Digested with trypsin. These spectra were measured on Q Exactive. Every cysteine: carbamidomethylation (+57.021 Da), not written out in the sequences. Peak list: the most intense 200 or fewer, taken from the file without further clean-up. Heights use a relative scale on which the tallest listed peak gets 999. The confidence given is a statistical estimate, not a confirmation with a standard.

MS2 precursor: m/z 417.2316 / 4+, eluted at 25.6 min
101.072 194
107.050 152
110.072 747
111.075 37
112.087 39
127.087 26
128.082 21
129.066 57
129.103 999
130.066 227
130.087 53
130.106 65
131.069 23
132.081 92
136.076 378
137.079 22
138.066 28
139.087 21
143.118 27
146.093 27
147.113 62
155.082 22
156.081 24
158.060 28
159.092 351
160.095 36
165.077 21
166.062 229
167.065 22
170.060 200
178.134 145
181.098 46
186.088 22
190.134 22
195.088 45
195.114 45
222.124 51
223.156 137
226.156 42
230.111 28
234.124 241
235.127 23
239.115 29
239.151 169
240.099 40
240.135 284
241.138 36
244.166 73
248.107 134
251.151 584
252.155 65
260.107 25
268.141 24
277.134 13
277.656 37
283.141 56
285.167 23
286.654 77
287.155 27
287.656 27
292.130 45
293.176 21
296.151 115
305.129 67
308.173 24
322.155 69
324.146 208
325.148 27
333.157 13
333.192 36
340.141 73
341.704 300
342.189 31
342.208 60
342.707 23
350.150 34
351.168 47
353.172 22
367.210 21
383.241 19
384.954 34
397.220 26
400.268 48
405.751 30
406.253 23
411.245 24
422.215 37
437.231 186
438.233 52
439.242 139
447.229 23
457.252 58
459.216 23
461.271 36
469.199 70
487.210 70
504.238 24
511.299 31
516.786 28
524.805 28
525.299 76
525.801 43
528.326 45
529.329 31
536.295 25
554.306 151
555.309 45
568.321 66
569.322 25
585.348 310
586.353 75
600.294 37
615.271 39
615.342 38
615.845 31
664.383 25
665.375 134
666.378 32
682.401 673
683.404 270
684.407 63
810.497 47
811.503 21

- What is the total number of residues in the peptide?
  13 residues long.

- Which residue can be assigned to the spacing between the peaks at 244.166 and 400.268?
  Delta = 156.102; match: arginine (R) (residue mass 156.101).

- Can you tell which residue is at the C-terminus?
  Lysine (K)

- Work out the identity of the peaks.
  imm Q = 101.072; imm H = 110.072; imm H 13C = 111.075; imm R-17 = 112.087; PG-28 internal = 127.087; y1-18 = 129.103; y1-17 = 130.087; y1-18 13C = 130.106; imm Y = 136.076; imm Y 13C = 137.079; y1 = 147.113; PG internal = 155.082; imm W = 159.092; imm W 13C = 160.095; GQ internal = 186.088; a2 = 223.156; y2-18 = 226.156; y2 = 244.166; b2 = 251.151; b2 13C = 252.155; PGQ internal = 283.141; QR internal = 285.167; YQ internal = 292.130; y5(2+) = 293.176; HW-28 internal = 296.151; y10(4+) = 308.173; WY-28 internal = 322.155; HW internal = 324.146; HW internal 13C = 325.148; y6-17(2+) = 333.192; y6(2+) = 341.704; GQR internal = 342.189; y6(2+) 13C = 342.208; y6(2+) 13C2 = 342.707; WY internal = 350.150; y3-17 = 383.241; y3 = 400.268; y7(2+) = 405.751; y7(2+) 13C = 406.253; b3 = 437.231; b3 13C = 438.233; PGQR internal = 439.242; y8-17(2+) = 461.271; HWY internal = 487.210; y4-17 = 511.299; y9-17(2+) = 525.299; y9-17(2+) 13C = 525.801; y4 = 528.326; y4 13C = 529.329; PGQRP internal = 536.295; y5-17 = 568.321; y5-17 13C = 569.322; y5 = 585.348; y5 13C = 586.353; b4 = 600.294; HWYQ internal = 615.271; y10(2+) = 615.342; y10(2+) 13C = 615.845; y6-17 = 665.375; y6-17 13C = 666.378; y6 = 682.401; y6 13C = 683.404; y6 13C2 = 684.407; y7 = 810.497; y7 13C = 811.503

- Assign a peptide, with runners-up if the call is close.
  LHWYQQKPGQRPK [0.99]